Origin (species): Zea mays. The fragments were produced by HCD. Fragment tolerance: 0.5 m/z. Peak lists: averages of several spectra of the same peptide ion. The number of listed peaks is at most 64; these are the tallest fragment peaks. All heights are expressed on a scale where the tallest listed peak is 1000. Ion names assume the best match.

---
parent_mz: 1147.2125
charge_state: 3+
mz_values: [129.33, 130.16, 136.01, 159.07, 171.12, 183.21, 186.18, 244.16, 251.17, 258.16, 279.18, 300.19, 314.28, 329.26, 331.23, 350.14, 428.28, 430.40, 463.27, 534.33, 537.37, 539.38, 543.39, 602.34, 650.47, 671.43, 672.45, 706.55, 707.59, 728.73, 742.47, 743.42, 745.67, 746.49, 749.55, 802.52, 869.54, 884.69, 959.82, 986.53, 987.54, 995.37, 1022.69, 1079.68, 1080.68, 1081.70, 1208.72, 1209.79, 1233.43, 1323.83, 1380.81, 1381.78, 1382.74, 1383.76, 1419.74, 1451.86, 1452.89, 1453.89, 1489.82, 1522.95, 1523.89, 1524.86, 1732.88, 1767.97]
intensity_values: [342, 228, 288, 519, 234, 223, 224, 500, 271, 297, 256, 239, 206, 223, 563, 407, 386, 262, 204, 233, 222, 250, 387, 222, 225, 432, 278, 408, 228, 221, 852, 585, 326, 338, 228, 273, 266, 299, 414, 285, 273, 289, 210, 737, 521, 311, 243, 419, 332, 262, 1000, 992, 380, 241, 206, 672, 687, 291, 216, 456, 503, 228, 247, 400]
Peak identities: 244.16: y(2) +PK, 331.23: y(3) +S, 430.40: y(4) +V, 543.39: y(5) +I, 706.55: y(6) +Y, 869.54: y(7) +Y, 1079.68: y(9) +PL, 1208.72: y(10) +E, 1323.83: y(11) +D, 1380.81: y(12) +G, 1451.86: y(13) +A, 1522.95: y(14) +A, 279.18: b(2) +DY, 350.14: b(3) +A, 463.27: b(4) +L, 534.33: b(5) +A, 671.43: b(6) +H, 742.47: b(7) +A, 986.53: b(9) +PF, 537.37: b(10)^2 +S, 745.67: b(15)^2, 802.52: b(17)^2 +GG, 959.82: b(19)^2 +QW, 995.37: b(20)^2 +A, 314.28: y(3)-17, 251.17: a(2), 159.07: imm(W), 707.59: y(6) isotope, 1080.68: y(9) isotope, 1381.78: y(12) isotope, 1452.89: y(13) isotope, 1523.89: y(14) isotope
Proposed peptides:
  DYALAHAPFSGSSNAGGQWAAGDEPLYYIVSPK	0.99
PTMs: none
Calculated mass: 3438.6157 Da
Stretches of unproven order: D1-Y2, P8-F9, G11-A15, Q18-W19, P25-L26, P32-K33